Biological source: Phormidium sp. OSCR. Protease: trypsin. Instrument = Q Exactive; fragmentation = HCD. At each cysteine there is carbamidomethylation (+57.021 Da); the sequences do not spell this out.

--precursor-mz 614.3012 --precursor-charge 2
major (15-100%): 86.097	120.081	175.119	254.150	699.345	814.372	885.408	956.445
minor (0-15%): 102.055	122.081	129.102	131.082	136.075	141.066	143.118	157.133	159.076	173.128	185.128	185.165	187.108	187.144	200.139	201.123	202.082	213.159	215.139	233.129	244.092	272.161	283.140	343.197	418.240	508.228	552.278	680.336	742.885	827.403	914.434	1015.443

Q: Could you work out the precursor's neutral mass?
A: Using (m/z − 1.00728) × 2, the mass is 1226.588 Da.

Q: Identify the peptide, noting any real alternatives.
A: GTIAADFTFER, 0.99

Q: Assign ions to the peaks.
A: y1 175.119, y4 552.278, y5 699.345, y6 814.372, y7 885.408, y8 956.445, b2 159.076, b3 272.161, b4 343.197, b2-H2O 141.066, b3-H2O 254.150, a2 131.082, int. IA-CO 157.133, int. IA 185.128, int. TI-CO 187.144, int. TI 215.139, immonium L/I 86.097, immonium E 102.055, immonium F 120.081

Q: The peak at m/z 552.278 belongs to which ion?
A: m/z 552.278 is due to y4, that is, the last 4 residues (TFER), charge 1+.

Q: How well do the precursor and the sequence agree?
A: Computed m/z 614.3039, giving -4.3 ppm error.

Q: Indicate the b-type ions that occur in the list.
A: b2, b3 and b4.

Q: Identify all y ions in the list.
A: y1, y4, y5, y6, y7 and y8.